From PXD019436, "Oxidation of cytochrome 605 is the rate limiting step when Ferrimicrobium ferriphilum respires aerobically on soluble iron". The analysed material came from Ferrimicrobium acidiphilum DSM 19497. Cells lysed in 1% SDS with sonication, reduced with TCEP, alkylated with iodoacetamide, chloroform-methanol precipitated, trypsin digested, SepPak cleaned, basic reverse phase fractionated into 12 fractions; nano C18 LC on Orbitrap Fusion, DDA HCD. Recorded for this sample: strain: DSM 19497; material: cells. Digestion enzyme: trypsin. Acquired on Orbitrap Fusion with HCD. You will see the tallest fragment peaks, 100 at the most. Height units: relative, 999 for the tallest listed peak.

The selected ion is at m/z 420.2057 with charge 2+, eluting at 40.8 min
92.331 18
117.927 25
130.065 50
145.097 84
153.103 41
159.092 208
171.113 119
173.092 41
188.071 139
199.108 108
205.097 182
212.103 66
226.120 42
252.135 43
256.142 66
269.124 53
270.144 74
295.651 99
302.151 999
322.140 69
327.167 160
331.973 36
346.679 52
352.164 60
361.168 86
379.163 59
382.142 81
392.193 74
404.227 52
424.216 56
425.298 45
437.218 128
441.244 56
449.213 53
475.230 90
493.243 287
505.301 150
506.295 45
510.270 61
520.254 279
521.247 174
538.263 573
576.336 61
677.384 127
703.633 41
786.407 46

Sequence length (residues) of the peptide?
Residue count: 8.

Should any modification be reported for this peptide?
Modifications to report: none.

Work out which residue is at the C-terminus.
W, that is, tryptophan.

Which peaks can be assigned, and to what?
ion	m/z
y(1)	205.097
y(2)	302.151
b(2)	199.108
b(3)	270.144
b(4)	327.167
b(5)	424.216
b(6)	538.263
b(3)-H2O	252.135
b(6)-H2O	520.254
a(2)	171.113
a(6)	510.270
internal-PN	212.103
internal-PAG	226.120
internal-GPN	269.124
internal-PAGPN	437.218
immonium W	159.092

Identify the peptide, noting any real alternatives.
TPAGPNPW (99%)

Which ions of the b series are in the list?
b2, b3, b4, b5 and b6.

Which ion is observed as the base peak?
m/z: 302.151 | Ion: y(2) | Description: the last 2 residues (PW), charge 1+

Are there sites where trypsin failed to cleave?
Missed sites: 0.

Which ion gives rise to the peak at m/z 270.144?
Ion: b(3). m/z: 270.144. Corresponds to the first 3 residues (TPA), charge 1+.